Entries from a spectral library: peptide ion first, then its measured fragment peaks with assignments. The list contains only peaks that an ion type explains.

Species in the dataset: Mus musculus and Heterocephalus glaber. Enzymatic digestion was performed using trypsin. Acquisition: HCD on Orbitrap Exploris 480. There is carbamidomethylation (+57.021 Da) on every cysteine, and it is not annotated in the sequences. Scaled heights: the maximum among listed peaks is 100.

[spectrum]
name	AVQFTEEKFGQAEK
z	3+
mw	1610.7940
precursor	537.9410
M/Z	I	Ion
120.081	22	F immonium
129.102	100	y1-18
130.087	16	y1-17
143.118	90	a2
147.113	33	y1
171.113	20	b2
258.146	18	y2-18
405.215	21	internal EKF
532.276	27	y5
534.257	19	internal EEKF
583.793	20	y10(2+)
657.328	20	y11(2+)
679.348	28	y6
712.346	30	y12-18(2+)
712.843	38	y12-17(2+)
807.438	17	y7
936.474	19	y8
1166.572	16	y10
Reliability: 99%

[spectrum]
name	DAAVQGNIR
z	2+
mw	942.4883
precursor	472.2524
M/Z	I	Ion
159.077	26	a2
175.119	12	y1
187.072	51	b2
258.109	57	b3
459.267	53	y4
570.303	22	y5-17
587.327	100	y5
686.396	50	y6
757.438	31	y7
Reliability: 99%

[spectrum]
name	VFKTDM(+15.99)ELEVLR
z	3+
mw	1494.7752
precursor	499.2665
M/Z	I	Ion
120.081	48	F immonium
158.092	12	y1-17
175.119	88	y1
219.149	33	a2
271.176	11	y2-17
276.173	15	internal FK
288.204	15	y2
387.270	47	y3
516.315	100	y4
593.328	16	y10-64(2+)
625.326	31	y10(2+)
629.400	47	y5
689.859	10	y11-18(2+)
698.858	26	y11(2+)
758.444	18	y6
867.400	24	b7
956.503	11	y8-64
1057.551	38	y9-64
1121.561	25	y9
Reliability: 99%

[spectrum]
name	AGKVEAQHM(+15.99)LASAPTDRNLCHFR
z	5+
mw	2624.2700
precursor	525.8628
M/Z	I	Ion
110.071	21	H immonium
175.119	7	y1
186.124	15	internal GK
229.117	9	internal VE
322.187	11	y2
356.230	8	b4
411.218	9	b8(2+)
439.215	50	y10(3+)
459.246	14	y3
484.734	18	b9(2+)
501.758	14	y7(2+)
541.275	13	b10(2+)
559.269	15	y8(2+)
609.795	38	y9(2+)
611.308	14	b12-18(2+)
619.281	7	y4
620.311	8	b12(2+)
620.810	8	b12(2+) isotope
649.807	16	y10-17(2+)
658.321	100	y10(2+)
693.840	9	y11(2+)
737.356	42	y12(2+)
772.870	18	y13(2+)
938.461	13	b18-18(2+)
Reliability: 99%

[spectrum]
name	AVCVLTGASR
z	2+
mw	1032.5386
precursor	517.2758
M/Z	I	Ion
133.043	31	C(cam) immonium
143.118	31	a2
171.113	12	b2
175.119	7	y1
232.112	30	internal VC-28
245.124	3	y2-17
260.108	19	internal VC
331.144	29	b3
373.187	6	y4-17
390.211	21	y4
474.227	4	y5-17
491.257	55	y5
604.342	100	y6
685.404	4	y7-18
703.410	49	y7
863.440	70	y8
Reliability: 99%

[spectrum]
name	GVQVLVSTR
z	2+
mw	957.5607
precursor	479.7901
M/Z	I	Ion
129.102	50	a2
129.114	3	R immonium
157.097	20	b2
175.120	9	y1
185.166	4	internal VL-28
200.140	10	internal VQ-28
213.160	3	internal VL
228.134	9	internal VQ
257.162	4	a3
276.168	5	y2
285.156	60	b3
346.171	7	y3-17
363.199	37	y3
384.224	11	b4
392.738	34	y7-18(2+)
445.241	3	y4-17
462.268	55	y4
470.778	4	p-18(2+)
575.351	100	y5
674.420	78	y6
785.454	16	y7-17
802.480	41	y7
Reliability: 99%